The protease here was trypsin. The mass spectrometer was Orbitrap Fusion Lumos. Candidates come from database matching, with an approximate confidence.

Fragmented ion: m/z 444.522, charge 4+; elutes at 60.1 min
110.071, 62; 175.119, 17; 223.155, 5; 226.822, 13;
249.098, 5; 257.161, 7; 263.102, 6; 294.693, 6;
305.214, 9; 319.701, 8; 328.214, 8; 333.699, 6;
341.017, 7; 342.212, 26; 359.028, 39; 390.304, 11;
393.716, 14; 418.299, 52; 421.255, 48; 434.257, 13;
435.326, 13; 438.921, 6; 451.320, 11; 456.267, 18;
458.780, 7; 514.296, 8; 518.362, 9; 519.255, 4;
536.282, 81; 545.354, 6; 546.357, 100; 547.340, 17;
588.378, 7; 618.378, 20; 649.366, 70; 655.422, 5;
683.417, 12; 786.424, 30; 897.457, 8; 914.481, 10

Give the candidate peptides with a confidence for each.
(tmtpro)-ELALQSGLAHK(tmtpro)
Reliability: 99%

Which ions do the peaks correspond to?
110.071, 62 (imm. H); 175.119, 17 (unassigned); 223.155, 5 (unassigned); 226.822, 13 (unassigned);
249.098, 5 (unassigned); 257.161, 7 (unassigned); 263.102, 6 (unassigned); 294.693, 6 (y2(2+));
305.214, 9 (tag ion); 319.701, 8 (unassigned); 328.214, 8 (unassigned); 333.699, 6 (unassigned);
341.017, 7 (unassigned); 342.212, 26 (unassigned); 359.028, 39 (unassigned); 390.304, 11 (unassigned);
393.716, 14 (unassigned); 418.299, 52 (unassigned); 421.255, 48 (unassigned); 434.257, 13 (b1);
435.326, 13 (unassigned); 438.921, 6 (unassigned); 451.320, 11 (y1); 456.267, 18 (unassigned);
458.780, 7 (y6(2+)); 514.296, 8 (y7-17(2+)); 518.362, 9 (unassigned); 519.255, 4 (unassigned);
536.282, 81 (unassigned); 545.354, 6 (unassigned); 546.357, 100 (unassigned); 547.340, 17 (b2);
588.378, 7 (y2); 618.378, 20 (b3); 649.366, 70 (unassigned); 655.422, 5 (unassigned);
683.417, 12 (unassigned); 786.424, 30 (unassigned); 897.457, 8 (unassigned); 914.481, 10 (unassigned)
Apparently also in the isolation window: (tmtpro)-LQHIDFVR [z=3] - 175.119 [y1], 421.255 [y3], 536.282 [y4], 546.357 [b2], 649.366 [y5], 683.417 [b3], 786.424 [y6], 914.481 [y7]